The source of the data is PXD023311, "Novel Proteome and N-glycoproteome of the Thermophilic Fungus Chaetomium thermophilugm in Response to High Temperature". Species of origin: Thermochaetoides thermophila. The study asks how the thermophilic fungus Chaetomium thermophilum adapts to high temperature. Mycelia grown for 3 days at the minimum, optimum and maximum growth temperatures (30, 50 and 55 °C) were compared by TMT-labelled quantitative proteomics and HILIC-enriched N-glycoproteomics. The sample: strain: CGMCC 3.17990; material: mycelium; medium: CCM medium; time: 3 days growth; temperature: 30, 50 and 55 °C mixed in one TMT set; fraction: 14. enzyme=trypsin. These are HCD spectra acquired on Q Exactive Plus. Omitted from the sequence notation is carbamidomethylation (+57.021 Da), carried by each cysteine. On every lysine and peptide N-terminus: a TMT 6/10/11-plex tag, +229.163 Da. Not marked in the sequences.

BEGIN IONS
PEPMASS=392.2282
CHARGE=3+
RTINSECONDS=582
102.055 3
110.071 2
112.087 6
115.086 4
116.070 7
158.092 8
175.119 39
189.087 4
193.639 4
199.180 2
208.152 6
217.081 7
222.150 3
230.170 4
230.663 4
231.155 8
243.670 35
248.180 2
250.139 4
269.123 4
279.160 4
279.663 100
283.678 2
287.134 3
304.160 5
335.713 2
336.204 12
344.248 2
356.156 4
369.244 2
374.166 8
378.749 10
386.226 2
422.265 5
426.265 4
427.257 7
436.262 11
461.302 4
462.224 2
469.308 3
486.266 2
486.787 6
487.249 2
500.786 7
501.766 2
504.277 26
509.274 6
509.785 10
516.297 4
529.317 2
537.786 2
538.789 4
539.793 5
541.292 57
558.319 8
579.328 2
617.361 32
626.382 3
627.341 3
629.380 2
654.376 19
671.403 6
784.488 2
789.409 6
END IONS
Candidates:
#1 RGDLISER (confident)
Share of listed intensity explained: 70%; Bond coverage: 7 of 7; Protein: NADH-ubiquinone oxidoreductase B15 subunit (CTHT_0024350, G0S5C8); Residues: 68-75; Species: Chaetomium thermophilum; Residues the ladder does not order: none
Peak labels: b_3^2 279.663, b_3-NH3 541.292, y_1 175.119, y_5 617.361, y_4 504.277, b_4-NH3 654.376, b_4^2 336.204, b_6^2 436.262, y_1-NH3 158.092, b_3 558.319, y_3-NH3 374.166, int SE 217.081, b_6-H2O^2 427.257, b_7^2 500.786, y_7 789.409, imm R-NH3 112.087, b_4 671.403, y_2 304.160, b_1^2 193.639, int SE-CO 189.087, b_2-NH3 426.265, intact tag 230.170, y_2-NH3 287.134, imm E 102.055, b_2^2 222.150, parent-H2O^3 386.226, b_5 784.488, y_4-H2O 486.266, y_4-NH3 487.249